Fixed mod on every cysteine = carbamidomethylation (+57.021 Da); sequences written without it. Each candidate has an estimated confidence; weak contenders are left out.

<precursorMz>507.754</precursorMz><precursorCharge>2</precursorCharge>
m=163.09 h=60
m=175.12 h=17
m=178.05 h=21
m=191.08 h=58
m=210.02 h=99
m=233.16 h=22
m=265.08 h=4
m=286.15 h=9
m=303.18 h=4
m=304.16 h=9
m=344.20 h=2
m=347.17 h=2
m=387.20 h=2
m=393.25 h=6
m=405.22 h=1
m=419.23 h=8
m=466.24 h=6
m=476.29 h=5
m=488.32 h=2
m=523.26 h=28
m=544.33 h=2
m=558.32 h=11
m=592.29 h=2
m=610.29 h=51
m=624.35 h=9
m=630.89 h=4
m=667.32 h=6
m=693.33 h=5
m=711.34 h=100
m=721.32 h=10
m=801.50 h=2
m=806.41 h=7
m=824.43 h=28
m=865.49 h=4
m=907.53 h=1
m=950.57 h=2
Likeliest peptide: [+43.0058]-FLTSGYQR
Chance of being right: 90%
Not ruled out: none
PTMs: carbamylation on the N-terminus
Formula: C45H67N13O14
Intensity explained: 64%
Identified fragments:
m=163.09 h=60 a(1)
m=175.12 h=17 y(1)
m=178.05 h=21 unassigned
m=191.08 h=58 b(1)
m=210.02 h=99 unassigned
m=233.16 h=22 unassigned
m=265.08 h=4 unassigned
m=286.15 h=9 b(2)-H2O
m=303.18 h=4 y(2)
m=304.16 h=9 b(2)
m=344.20 h=2 unassigned
m=347.17 h=2 y(6)-H2O 2+
m=387.20 h=2 b(3)-H2O
m=393.25 h=6 unassigned
m=405.22 h=1 b(3)
m=419.23 h=8 unassigned
m=466.24 h=6 y(3)
m=476.29 h=5 unassigned
m=488.32 h=2 unassigned
m=523.26 h=28 y(4)
m=544.33 h=2 unassigned
m=558.32 h=11 unassigned
m=592.29 h=2 y(5)-H2O
m=610.29 h=51 y(5)
m=624.35 h=9 unassigned
m=630.89 h=4 unassigned
m=667.32 h=6 unassigned
m=693.33 h=5 y(6)-H2O
m=711.34 h=100 y(6)
m=721.32 h=10 unassigned
m=801.50 h=2 unassigned
m=806.41 h=7 y(7)-H2O
m=824.43 h=28 y(7)
m=865.49 h=4 unassigned
m=907.53 h=1 unassigned
m=950.57 h=2 unassigned

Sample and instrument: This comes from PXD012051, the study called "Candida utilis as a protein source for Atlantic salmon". Biological source: Salmo salar. Conditions of this sample: material: blood plasma. Digestion of the proteins employed trypsin. Measurements were performed with Q Exactive as the instrument.